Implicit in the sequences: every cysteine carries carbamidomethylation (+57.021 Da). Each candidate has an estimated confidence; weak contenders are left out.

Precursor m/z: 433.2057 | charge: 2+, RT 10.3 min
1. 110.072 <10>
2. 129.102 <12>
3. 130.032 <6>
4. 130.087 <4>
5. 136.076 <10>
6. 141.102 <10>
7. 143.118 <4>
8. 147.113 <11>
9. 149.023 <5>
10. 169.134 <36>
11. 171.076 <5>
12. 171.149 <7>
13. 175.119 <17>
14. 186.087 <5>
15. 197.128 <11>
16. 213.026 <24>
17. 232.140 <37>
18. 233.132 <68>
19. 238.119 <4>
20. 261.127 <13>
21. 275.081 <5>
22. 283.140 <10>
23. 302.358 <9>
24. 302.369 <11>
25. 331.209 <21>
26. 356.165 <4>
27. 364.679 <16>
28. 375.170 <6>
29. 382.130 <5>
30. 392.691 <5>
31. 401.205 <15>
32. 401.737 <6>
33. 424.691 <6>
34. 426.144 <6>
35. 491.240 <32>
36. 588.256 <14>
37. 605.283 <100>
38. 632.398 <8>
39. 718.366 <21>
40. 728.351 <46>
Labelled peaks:
175.119 y1 +R
232.140 y2 +G
331.209 y3 +V
491.240 y4 +C
605.283 y5 +N
718.366 y6 +L
261.127 b2 +M[+15.9949]L
375.170 b3 +N
588.256 y5-NH3
197.128 b2-CH4SO
233.132 a2
401.205 precursor-CH4SO++
424.691 precursor-NH3++
275.081 int. NC
Best match: M[+15.9949]LNCVGR
How sure: confident
PTMs: oxidation on M1
Calculated monoisotopic mass: 864.3946 Da
Error: +2.6 ppm
Bonds covered: 6 of 6
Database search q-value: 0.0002
Protein: Type 4 apparatus protein DotM (dotM, Q5ZYC7)
Specificity: one end was not made by the enzyme
Order not shown by the fragments: none

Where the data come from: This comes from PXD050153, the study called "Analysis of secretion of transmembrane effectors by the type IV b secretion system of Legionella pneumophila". Species of origin: Legionella pneumophila. Enzymatic digestion was performed using trypsin. The measurements used Q Exactive as the mass spectrometer and HCD for fragmentation.